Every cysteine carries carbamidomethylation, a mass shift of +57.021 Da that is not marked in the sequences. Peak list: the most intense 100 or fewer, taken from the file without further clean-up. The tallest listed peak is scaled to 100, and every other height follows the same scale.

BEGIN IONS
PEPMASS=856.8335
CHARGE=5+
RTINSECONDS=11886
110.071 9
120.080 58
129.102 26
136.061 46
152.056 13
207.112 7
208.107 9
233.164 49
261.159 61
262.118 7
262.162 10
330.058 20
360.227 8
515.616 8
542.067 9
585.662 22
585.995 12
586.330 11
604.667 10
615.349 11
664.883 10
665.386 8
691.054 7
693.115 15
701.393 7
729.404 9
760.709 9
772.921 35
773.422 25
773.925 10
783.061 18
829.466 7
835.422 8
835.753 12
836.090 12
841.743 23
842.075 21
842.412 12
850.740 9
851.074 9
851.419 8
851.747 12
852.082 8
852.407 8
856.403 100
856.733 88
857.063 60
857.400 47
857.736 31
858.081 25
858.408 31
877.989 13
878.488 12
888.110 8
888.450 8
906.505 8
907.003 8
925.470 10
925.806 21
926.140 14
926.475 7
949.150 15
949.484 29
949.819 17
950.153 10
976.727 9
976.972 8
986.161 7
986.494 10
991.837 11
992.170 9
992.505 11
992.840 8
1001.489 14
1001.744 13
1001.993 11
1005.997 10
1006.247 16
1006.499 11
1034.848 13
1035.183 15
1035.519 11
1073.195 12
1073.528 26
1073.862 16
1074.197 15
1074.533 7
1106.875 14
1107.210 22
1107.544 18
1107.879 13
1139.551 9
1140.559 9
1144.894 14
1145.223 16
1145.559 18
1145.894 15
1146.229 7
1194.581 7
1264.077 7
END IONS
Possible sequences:
* LFVGGLNFNTDEQALEDHFSSFGPISEVVVVKDRETQR	0.99
Formula: C190H291N51O62
Share of listed intensity explained: 49%
Bond coverage: 17 of 37
Source protein: RNA-binding protein 3 (RBM3, P98179)
Position in protein: 8-45
Organism: Homo sapiens
Observed mass: 4279.131 Da
Residues whose order the peaks leave open: L1-F2, G4-N7, L15-F22, V29-R38
Assigned peaks:
* 110.071 = imm. H
* 120.080 = imm. F
* 233.164 = a2
* 261.159 = b2
* 262.118 = int(NF)
* 262.162 = b2 13C
* 360.227 = b3
* 515.616 = y13^3+
* 585.662 = y15^3+
* 585.995 = y15^3+ 13C
* 586.330 = y15^3+ 13C2
* 604.667 = y16^3+
* 615.349 = y10^2+
* 664.883 = y11^2+
* 665.386 = y11^2+ 13C
* 701.393 = b7
* 729.404 = y12^2+
* 772.921 = y13^2+
* 773.422 = y13^2+ 13C
* 773.925 = y13^2+ 13C2
* 829.466 = y14^2+
* 877.989 = y15^2+
* 878.488 = y15^2+ 13C
* 906.505 = y16^2+
* 907.003 = y16^2+ 13C
* 925.470 = y24^3+
* 925.806 = y24^3+ 13C
* 926.140 = y24^3+ 13C2
* 926.475 = y24^3+ 13C3
* 949.150 = y25^3+
* 949.484 = y25^3+ 13C
* 949.819 = y25^3+ 13C2
* 950.153 = y25^3+ 13C3
* 991.837 = y26^3+
* 992.170 = y26^3+ 13C
* 992.505 = y26^3+ 13C2
* 992.840 = y26^3+ 13C3
* 1034.848 = y27^3+
* 1035.183 = y27^3+ 13C
* 1035.519 = y27^3+ 13C2
* 1073.195 = y28^3+
* 1073.528 = y28^3+ 13C
* 1073.862 = y28^3+ 13C2
* 1074.197 = y28^3+ 13C3
* 1106.875 = y29^3+
* 1107.210 = y29^3+ 13C
* 1107.544 = y29^3+ 13C2
* 1107.879 = y29^3+ 13C3
* 1144.894 = y30^3+
* 1145.223 = y30^3+ 13C
* 1145.559 = y30^3+ 13C2
* 1145.894 = y30^3+ 13C3

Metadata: This one is from Homo sapiens. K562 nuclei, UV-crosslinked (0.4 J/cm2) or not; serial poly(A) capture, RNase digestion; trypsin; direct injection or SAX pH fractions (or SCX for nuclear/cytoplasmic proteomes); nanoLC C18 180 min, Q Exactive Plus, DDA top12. Recorded for this sample: strain: K562; material: nuclei; treatment: UV crosslinking; dose: 0.4 J/cm2 UVC; extract: serial poly(A) RNA interactome capture; method: nanoLC-MS/MS Q Exactive Plus, data-dependent; fraction: unfractionated. Cleaved with trypsin. Fragmented by HCD.